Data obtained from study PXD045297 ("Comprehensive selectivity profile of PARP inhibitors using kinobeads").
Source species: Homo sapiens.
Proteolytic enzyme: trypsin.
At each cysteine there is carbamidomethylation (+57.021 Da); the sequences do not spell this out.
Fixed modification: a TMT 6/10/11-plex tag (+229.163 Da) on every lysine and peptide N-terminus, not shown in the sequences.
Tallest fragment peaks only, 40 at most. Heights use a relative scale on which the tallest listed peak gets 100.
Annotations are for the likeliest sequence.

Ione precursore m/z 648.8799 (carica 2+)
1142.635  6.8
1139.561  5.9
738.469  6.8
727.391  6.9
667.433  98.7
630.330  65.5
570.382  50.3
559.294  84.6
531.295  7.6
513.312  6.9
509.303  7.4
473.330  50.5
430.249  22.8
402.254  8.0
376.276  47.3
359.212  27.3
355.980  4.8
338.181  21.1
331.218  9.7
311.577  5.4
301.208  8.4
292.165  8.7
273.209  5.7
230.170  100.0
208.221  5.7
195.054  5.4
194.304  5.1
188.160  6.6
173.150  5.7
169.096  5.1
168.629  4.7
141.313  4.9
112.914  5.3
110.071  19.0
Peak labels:
| m/z | ion |
|---|---|
| 376.276 | y1 +K |
| 473.330 | y2 +P |
| 570.382 | y3 +P |
| 667.433 | y4 +P |
| 738.469 | y5 +A |
| 359.212 | b1 +E |
| 430.249 | b2 +A |
| 559.294 | b3 +E |
| 630.330 | b4 +A |
| 727.391 | b5 +P |
| 331.218 | a1 |
| 402.254 | a2 |
| 531.295 | a3 |
| 169.096 | int(AP) |
| 292.165 | int(PPP) |
| 230.170 | cleaved tag |
Peptide: EAEAPPPK (prob. 0.99)
Share of listed intensity explained: 82% | Protein match: Mitogen-activated protein kinase 8 (MAPK8, P45983) | Position in protein: 329-336 | Protein's organism: Homo sapiens | Precursor neutral mass: 1295.745 Da | Peptide ends: one end was not made by the enzyme